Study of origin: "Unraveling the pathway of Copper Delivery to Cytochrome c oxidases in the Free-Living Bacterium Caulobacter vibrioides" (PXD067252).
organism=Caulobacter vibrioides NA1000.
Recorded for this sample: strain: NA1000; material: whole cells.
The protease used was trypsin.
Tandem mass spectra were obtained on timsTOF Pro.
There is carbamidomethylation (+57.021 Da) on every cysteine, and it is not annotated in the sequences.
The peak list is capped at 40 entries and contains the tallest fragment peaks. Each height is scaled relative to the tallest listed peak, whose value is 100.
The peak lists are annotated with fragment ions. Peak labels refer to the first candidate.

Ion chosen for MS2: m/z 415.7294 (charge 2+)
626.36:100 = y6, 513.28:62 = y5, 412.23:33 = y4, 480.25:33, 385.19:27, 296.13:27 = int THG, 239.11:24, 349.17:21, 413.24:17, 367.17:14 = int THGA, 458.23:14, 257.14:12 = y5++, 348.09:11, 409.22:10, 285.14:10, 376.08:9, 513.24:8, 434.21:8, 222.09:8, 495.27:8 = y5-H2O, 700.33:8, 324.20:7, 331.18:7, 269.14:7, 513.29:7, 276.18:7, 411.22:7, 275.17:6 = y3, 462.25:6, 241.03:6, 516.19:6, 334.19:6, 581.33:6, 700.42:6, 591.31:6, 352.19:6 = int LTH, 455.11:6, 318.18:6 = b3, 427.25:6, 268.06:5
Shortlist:
#1 GFLTHGAK | strong, 95%
Modified residues: none
Formula: C38H59N11O10
Matched intensity: 47%
Backbone bonds with an ion: 4 of 7
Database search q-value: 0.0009
Protein: D-xylose 1-dehydrogenase (CCNA_01642, A0A0H3C8G0)
Residues: 28-35
Precursor neutral mass: 829.444 Da
Residues whose order the peaks leave open: G1-F2, G6-K8